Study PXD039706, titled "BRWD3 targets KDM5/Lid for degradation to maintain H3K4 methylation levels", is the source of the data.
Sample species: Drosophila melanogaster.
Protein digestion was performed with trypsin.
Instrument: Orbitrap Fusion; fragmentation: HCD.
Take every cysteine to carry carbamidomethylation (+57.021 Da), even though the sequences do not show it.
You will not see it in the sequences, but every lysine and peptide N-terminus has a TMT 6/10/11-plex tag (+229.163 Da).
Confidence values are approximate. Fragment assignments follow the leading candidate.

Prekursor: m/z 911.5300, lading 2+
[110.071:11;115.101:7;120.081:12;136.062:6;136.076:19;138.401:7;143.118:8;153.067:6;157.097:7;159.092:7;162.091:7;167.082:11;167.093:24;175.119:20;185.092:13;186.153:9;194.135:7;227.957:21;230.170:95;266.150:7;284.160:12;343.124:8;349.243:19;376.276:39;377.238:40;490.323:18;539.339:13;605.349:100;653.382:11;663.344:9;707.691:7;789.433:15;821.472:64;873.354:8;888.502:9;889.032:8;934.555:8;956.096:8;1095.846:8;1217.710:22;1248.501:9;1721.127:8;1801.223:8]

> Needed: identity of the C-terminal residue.
Residue: lysine (K).

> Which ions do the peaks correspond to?
376.28 = y1 +K, 539.34 = y2 +Y, 653.38 = y3 +N, 821.47 = y5 +PA, 934.56 = y6 +L, 1217.71 = y9 +PSV, 377.24 = b1 +F, 490.32 = b2 +L, 605.35 = b3 +D, 789.43 = b5 +PS, 888.50 = b6 +V, 349.24 = a1, 157.10 = int(PS-CO), 167.08 = int(PS-H2O), 185.09 = int(PS), 266.15 = int(PSV-H2O), 284.16 = int(PSV), 120.08 = imm. F, 136.08 = imm. Y, 230.17 = whole tag

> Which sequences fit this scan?
1. FLDPSVLPANYK | very high, 99%

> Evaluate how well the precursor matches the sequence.
With a calculated m/z of 911.5294, the error comes to +0.7 ppm.